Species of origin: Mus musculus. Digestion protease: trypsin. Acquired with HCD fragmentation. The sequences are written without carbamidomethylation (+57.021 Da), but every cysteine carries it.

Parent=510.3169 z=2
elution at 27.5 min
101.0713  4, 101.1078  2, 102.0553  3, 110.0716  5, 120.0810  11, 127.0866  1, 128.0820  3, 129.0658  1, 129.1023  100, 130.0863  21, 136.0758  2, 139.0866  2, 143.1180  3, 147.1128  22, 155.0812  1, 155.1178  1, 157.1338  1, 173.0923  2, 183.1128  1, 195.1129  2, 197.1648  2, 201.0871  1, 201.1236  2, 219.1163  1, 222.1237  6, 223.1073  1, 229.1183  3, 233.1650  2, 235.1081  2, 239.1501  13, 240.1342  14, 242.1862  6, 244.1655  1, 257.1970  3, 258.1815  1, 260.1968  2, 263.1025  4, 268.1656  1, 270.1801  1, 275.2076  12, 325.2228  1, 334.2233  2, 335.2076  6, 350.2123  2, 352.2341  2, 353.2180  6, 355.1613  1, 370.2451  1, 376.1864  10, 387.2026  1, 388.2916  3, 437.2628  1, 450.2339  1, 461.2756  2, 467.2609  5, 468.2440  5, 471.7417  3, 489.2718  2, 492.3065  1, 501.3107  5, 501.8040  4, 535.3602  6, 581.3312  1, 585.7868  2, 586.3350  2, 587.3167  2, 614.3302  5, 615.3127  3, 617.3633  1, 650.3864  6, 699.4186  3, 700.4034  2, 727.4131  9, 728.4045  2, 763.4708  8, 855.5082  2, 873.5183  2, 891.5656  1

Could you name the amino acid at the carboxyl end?
That is lysine (K).

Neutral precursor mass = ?
Take the m/z, subtract 1.00728, multiply what remains by 2, and you get 1018.619 Da.

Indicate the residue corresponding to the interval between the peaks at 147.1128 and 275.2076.
Observed difference: 128.0948. Matching residue: lysine (K). Residue mass: 128.0950.

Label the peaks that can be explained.
147.1128 -> y1, 275.2076 -> y2, 388.2916 -> y3, 535.3602 -> y4, 650.3864 -> y5, 763.4708 -> y6, 891.5656 -> y7, 370.2451 -> b3, 873.5183 -> b7, 437.2628 -> b7²⁺, 129.1023 -> y1-H2O, 130.0863 -> y1-NH3, 257.1970 -> y2-H2O, 258.1815 -> y2-NH3, 239.1501 -> b2-H2O, 240.1342 -> b2-NH3, 352.2341 -> b3-H2O, 353.2180 -> b3-NH3, 467.2609 -> b4-H2O, 468.2440 -> b4-NH3, 614.3302 -> b5-H2O, 615.3127 -> b5-NH3, 727.4131 -> b6-H2O, 728.4045 -> b6-NH3, 855.5082 -> b7-H2O, 101.0713 -> a1, 501.3107 -> p-H2O²⁺, 501.8040 -> p-NH3²⁺, 201.1236 -> LD-CO internal, 229.1183 -> LD internal, 235.1081 -> DF-CO internal, 242.1862 -> KL internal, 263.1025 -> DF internal, 376.1864 -> LDF internal, 489.2718 -> LDFL internal, 101.1078 -> imm. K, 120.0810 -> imm. F

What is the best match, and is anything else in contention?
QKLDFLKK
Confidence in the match: 99%